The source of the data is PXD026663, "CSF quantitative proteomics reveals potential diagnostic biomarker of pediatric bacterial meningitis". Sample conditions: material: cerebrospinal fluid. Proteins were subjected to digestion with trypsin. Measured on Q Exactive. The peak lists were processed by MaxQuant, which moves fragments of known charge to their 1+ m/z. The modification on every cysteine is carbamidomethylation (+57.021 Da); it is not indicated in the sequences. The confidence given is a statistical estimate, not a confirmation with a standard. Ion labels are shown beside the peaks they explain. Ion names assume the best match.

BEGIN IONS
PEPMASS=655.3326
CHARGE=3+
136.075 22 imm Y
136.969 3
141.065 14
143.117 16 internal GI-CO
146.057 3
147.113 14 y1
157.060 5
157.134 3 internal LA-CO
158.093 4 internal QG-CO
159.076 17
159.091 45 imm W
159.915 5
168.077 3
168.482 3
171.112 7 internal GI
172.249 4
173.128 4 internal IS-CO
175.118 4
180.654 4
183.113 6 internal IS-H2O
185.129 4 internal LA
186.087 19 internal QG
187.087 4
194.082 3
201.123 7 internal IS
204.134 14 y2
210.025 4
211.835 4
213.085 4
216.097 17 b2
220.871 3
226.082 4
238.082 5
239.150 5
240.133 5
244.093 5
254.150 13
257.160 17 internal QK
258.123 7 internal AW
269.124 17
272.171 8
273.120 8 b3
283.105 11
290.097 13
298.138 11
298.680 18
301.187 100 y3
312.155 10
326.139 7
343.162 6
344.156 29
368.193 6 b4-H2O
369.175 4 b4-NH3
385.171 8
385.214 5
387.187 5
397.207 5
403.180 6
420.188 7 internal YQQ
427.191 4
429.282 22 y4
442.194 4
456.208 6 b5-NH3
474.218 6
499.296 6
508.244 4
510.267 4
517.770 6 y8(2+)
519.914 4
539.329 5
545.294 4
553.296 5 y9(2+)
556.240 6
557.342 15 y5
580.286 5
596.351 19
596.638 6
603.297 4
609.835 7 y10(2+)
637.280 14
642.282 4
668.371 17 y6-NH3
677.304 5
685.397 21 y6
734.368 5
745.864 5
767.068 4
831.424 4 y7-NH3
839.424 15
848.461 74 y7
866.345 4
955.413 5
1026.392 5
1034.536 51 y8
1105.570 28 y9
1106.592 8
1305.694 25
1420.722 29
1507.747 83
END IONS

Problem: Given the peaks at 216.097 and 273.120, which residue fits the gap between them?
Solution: Delta = 57.023; match: glycine (G) (residue mass 57.021).

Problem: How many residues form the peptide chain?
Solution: Length: 17 residues.

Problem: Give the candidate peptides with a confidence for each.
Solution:
* SQGISSWLAWYQQKPGK (0.90)

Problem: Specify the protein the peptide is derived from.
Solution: Immunoglobulin kappa variable 1D-12 (IGKV1D-12, P01611), residues 48 to 64; number of other genes with the same peptide: 1.

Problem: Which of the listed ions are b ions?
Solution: b2 and b3.